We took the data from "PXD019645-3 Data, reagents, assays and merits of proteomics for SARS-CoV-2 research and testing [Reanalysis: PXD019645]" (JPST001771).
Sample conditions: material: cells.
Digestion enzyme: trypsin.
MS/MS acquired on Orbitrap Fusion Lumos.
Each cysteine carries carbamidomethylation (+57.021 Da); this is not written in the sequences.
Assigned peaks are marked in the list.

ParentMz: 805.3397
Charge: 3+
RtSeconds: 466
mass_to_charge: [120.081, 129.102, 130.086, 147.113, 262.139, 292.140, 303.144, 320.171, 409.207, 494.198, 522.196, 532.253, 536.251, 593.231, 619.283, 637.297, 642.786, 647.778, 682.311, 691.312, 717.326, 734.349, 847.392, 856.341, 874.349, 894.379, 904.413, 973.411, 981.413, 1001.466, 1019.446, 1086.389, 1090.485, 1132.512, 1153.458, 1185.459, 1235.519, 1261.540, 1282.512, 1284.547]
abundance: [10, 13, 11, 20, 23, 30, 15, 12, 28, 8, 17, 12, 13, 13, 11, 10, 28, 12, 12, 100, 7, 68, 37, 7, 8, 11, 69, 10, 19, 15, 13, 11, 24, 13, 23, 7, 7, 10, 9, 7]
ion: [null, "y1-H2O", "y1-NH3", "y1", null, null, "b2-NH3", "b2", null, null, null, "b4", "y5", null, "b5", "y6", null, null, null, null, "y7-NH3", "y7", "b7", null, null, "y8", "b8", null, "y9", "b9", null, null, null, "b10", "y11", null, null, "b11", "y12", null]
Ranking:
1. YRPDSLDGPMEGDSCPTGNSMK - almost certain
Mods: only the fixed ones
Matched intensity: 52%
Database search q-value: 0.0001
Measured neutral mass: 2412.997 Da
Residues whose order the peaks leave open: Y1-R2, P3-D4, L6-D7, G12-D13, G18-M21